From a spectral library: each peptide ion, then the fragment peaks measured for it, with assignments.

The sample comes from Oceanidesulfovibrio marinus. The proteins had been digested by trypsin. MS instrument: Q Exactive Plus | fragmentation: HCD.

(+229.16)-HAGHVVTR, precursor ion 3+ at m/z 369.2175
555.263 : 0.09
551.349 : 0.04
474.303 : 0.04 "y4"
474.243 : 0.04
438.265 : 0.22 "b2"
426.170 : 0.04
418.203 : 0.11
417.219 : 0.07
410.271 : 0.05 "a2"
376.275 : 0.07
375.234 : 0.05 "y3"
360.198 : 0.12
352.952 : 0.04
351.216 : 0.04
350.938 : 0.11
345.196 : 0.04
344.212 : 0.04
343.009 : 0.05
339.673 : 0.13
337.193 : 0.66
336.702 : 1.00
330.709 : 0.05
329.192 : 0.05
327.077 : 0.17
323.684 : 0.06
323.659 : 0.04
323.191 : 0.15
315.008 : 0.05
313.027 : 0.07
312.185 : 0.22
306.509 : 0.07
306.183 : 0.04 "y5^2"
303.177 : 0.08
302.678 : 0.08
301.207 : 0.10
300.924 : 0.09
299.962 : 0.08
299.061 : 0.12
297.937 : 0.11
296.996 : 0.04
289.161 : 0.09
282.973 : 0.11
282.914 : 0.16
278.960 : 0.06
278.134 : 0.16
264.962 : 0.09
257.003 : 0.17
248.180 : 0.05
232.140 : 0.08
230.170 : 0.08 "tag ion"
225.108 : 0.04
219.636 : 0.04 "b2^2"
205.639 : 0.06
175.119 : 0.29 "y1"
173.092 : 0.04
167.055 : 0.14
158.092 : 0.10 "y1-NH3"
149.044 : 0.10
149.023 : 0.08
120.081 : 0.12
116.071 : 0.04
115.050 : 0.06
112.087 : 0.07 "immonium R-NH3"
110.071 : 0.36 "immonium H"
Est. probability: 0.90

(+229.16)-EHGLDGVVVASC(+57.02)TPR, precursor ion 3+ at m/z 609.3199
1036.563 : 0.01 "b8"
937.494 : 0.04 "b7"
909.498 : 0.02 "a7"
889.455 : 0.09 "y8"
838.425 : 0.05 "b6"
790.387 : 0.15 "y7"
781.402 : 0.02 "b5"
732.408 : 0.01
691.318 : 0.18 "y6"
666.377 : 0.01 "b4"
646.379 : 0.02
645.375 : 0.02
620.282 : 0.08 "y5"
614.281 : 0.02
585.354 : 0.01
578.305 : 0.02
553.294 : 0.04 "b3"
533.250 : 0.03 "y4"
518.784 : 0.06 "b8^2"
504.787 : 0.01
496.271 : 0.04 "b2"
489.056 : 0.02
469.250 : 0.14 "b7^2"
455.252 : 0.20
446.247 : 0.03
433.296 : 0.02
419.716 : 0.40 "b6^2"
419.215 : 0.01
418.995 : 0.04
415.036 : 0.08
400.983 : 0.02
391.205 : 0.09 "b5^2"
376.275 : 0.02
373.220 : 0.01 "y3"
373.079 : 0.02
371.101 : 0.02
359.211 : 0.01 "b1"
355.069 : 1.00
344.975 : 0.01
333.692 : 0.03 "b4^2"
323.192 : 0.01
319.694 : 0.04
299.061 : 0.17
285.009 : 0.08
281.050 : 0.03
277.150 : 0.05 "b3^2"
272.172 : 0.02 "y2"
268.977 : 0.02
255.145 : 0.03 "y2-NH3"
248.639 : 0.02 "b2^2"
239.095 : 0.18
230.170 : 0.02 "tag ion"
221.084 : 0.09
220.400 : 0.01
220.389 : 0.01
220.325 : 0.01
199.144 : 0.02
175.119 : 0.02 "y1"
171.149 : 0.04
171.113 : 0.02
167.055 : 0.04
156.077 : 0.02
149.045 : 0.04
110.071 : 0.04 "immonium H"
Est. probability: 0.99

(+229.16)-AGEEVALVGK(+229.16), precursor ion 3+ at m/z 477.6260
899.503 : 0.12 "b7"
871.506 : 0.01 "a7"
786.419 : 0.48 "b6"
785.414 : 0.02
758.426 : 0.03 "a6"
716.484 : 0.02 "y5"
715.382 : 0.29 "b5"
714.380 : 0.01
687.386 : 0.03 "a5"
645.449 : 0.09 "y4"
616.313 : 0.38 "b4"
615.309 : 0.01
588.319 : 0.03 "a4"
532.365 : 0.41 "y3"
531.362 : 0.01
523.343 : 0.04
487.272 : 0.04 "b3"
433.296 : 1.00 "y2"
432.294 : 0.03
393.713 : 0.04
376.275 : 0.14 "y1"
358.229 : 0.01 "b2"
358.194 : 0.09
308.660 : 0.02
301.206 : 0.01 "b1"
266.685 : 0.03 "y3^2"
230.170 : 0.07 "tag ion"
220.999 : 0.04
213.159 : 0.02 "internal-LV"
187.144 : 0.04
185.164 : 0.07 "internal-LV-CO"
185.128 : 0.03 "internal-AL"
157.133 : 0.04 "internal-AL-CO"
157.097 : 0.01 "internal-VG"
120.081 : 0.02
110.071 : 0.02
108.325 : 0.01
102.055 : 0.02 "immonium E"
Est. probability: 0.99